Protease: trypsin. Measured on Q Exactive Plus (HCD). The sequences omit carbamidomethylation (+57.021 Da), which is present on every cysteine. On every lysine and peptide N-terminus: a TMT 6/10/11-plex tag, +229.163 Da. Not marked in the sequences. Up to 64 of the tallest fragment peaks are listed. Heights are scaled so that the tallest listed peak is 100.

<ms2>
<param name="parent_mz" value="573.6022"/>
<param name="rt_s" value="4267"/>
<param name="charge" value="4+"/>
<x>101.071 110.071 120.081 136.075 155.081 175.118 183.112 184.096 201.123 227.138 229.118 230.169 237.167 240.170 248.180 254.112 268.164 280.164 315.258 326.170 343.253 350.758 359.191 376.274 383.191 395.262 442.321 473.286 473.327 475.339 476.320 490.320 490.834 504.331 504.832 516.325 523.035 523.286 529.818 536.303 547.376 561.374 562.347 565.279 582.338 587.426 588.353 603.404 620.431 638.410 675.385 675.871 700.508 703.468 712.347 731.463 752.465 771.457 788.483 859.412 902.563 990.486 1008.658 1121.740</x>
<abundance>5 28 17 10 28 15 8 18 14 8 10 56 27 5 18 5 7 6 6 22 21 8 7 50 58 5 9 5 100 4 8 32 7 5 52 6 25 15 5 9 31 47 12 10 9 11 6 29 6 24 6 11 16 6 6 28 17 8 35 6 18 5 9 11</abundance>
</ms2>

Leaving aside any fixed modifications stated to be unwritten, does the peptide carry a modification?
Modifications to report: none.

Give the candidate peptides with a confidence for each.
KLPPGGIPGIDLSDPK
Est. probability: 0.99

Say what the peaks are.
[(376.274, "y1"), (473.327, "y2"), (237.167, "y2(2+)"), (588.353, "y3"), (675.385, "y4"), (587.426, "b1"), (700.508, "b2"), (350.758, "b2(2+)"), (476.320, "b5(2+)"), (1008.658, "b6"), (504.832, "b6(2+)"), (1121.740, "b7"), (561.374, "b7(2+)"), (638.410, "b9(2+)"), (752.465, "b11(2+)"), (268.164, "internal GIP"), (383.191, "internal PGID"), (230.169, "whole tag")]

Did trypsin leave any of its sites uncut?
1: after K1.

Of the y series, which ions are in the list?
y1, y2, y3 and y4.